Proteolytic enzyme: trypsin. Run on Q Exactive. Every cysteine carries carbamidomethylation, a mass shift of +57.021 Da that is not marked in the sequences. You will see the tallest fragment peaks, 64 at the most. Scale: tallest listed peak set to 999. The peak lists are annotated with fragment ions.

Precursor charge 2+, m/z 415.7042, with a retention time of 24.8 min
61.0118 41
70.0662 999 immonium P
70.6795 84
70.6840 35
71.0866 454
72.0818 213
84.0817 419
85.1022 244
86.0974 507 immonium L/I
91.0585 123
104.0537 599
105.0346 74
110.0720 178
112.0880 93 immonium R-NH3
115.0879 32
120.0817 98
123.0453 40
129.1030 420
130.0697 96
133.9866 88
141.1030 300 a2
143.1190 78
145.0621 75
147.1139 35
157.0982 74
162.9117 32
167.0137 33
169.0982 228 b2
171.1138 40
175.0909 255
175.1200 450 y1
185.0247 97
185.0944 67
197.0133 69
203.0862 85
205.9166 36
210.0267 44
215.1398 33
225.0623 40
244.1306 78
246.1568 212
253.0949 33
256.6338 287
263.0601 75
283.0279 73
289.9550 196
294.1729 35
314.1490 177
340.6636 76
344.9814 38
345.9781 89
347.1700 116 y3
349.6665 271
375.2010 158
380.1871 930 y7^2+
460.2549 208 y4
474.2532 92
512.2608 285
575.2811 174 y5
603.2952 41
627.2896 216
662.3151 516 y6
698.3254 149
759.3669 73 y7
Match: APSDLGDR (confidence 99%)
Chemical formula: C33H55N11O14
Calculated monoisotopic mass: 829.3930 Da
Precursor error: +1.0 ppm
Matched intensity: 40%
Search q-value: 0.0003
Residues the ladder does not order: G6-D7